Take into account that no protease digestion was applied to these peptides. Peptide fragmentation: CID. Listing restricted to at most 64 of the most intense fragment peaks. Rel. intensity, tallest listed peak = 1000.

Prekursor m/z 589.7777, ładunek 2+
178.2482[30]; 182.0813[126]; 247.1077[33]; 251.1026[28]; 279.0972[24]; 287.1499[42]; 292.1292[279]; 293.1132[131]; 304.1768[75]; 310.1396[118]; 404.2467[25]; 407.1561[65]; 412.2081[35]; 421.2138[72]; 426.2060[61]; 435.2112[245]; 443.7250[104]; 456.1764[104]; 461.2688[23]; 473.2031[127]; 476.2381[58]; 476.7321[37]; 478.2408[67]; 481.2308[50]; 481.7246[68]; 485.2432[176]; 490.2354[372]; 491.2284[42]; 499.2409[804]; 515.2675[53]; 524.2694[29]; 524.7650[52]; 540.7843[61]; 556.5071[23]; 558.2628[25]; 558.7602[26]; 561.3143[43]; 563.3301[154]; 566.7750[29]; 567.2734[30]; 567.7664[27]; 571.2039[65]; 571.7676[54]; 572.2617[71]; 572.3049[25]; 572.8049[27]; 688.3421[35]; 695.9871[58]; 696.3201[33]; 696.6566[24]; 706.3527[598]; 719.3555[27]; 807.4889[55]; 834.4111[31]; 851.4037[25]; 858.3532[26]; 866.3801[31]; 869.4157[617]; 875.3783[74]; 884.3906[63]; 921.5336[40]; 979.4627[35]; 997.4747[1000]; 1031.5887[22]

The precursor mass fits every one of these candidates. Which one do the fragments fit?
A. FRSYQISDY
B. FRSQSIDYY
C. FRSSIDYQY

Answer: C
Matched b and y ions by option: 5 for A, 6 for B and 11 for C.

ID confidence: 0.99
Interpreted peaks: {"b8": 997.4747, "b8^2+": 499.2409, "b7": 869.4157, "b6": 706.3527, "b8-18^2+": 490.2354, "y2-18": 292.1292, "b7^2+": 435.2112, "y2-17": 293.1132, "y3": 473.2031, "y1": 182.0813, "y2": 310.1396, "y3-17": 456.1764, "b2": 304.1768, "y7": 875.3783, "b4": 478.2408, "y4-17": 571.2039, "internal DYQ": 407.1561, "b7-18^2+": 426.2060, "b2-17": 287.1499, "b8-18": 979.4627, "b6-18": 688.3421, "internal DY-28": 251.1026, "y7-17": 858.3532, "b7-18": 851.4037, "internal DY": 279.0972}